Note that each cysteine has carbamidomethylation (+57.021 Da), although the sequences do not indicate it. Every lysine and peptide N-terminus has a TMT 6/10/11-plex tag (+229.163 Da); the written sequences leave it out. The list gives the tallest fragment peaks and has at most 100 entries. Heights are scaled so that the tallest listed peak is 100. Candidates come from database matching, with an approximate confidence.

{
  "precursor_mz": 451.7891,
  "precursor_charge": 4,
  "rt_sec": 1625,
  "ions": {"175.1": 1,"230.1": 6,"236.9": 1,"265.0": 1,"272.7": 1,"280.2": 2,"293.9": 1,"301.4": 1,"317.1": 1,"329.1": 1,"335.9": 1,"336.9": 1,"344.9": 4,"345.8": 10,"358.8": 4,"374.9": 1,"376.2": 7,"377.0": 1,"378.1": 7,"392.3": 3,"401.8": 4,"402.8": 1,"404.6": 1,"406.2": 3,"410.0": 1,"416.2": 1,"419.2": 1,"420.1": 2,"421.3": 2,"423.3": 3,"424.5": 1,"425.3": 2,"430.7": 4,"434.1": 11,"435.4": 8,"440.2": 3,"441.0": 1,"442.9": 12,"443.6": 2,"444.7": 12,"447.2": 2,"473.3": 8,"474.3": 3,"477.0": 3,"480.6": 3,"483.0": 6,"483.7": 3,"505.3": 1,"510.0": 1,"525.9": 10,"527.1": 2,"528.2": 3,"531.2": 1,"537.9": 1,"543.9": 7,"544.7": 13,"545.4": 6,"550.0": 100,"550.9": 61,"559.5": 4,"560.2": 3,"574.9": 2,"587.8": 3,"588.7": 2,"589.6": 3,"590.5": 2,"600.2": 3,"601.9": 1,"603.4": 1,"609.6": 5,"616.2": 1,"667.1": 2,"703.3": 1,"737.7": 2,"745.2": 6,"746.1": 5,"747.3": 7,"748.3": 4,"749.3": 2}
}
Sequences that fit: {"KEEKEPK": "good, 90%"}
Theoretical neutral mass: 1803.1277 Da
Mass error: -0.2 ppm
Explained intensity: 13%
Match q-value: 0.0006
Protein match: Microtubule-associated protein 1B (MAP1B, P46821)
Position in protein: 723-729
Taxon: Homo sapiens
Order not fixed by the main ion series: K4-E5
Peak annotations: y1 376.2, y1 13C 377.0, b5^3 444.7, y2 473.3, y2 13C 474.3, y4^2 480.6, y5^2 544.7, a1 559.5, y6^2 609.6

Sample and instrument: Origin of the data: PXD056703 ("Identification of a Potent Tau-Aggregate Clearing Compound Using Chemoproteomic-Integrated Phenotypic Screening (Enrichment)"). Organism(s): Homo sapiens. The protease used was trypsin. Peptides were fragmented with CID and the spectra were recorded on Orbitrap Fusion Lumos. Expect fragment mass errors of up to 0.5 m/z.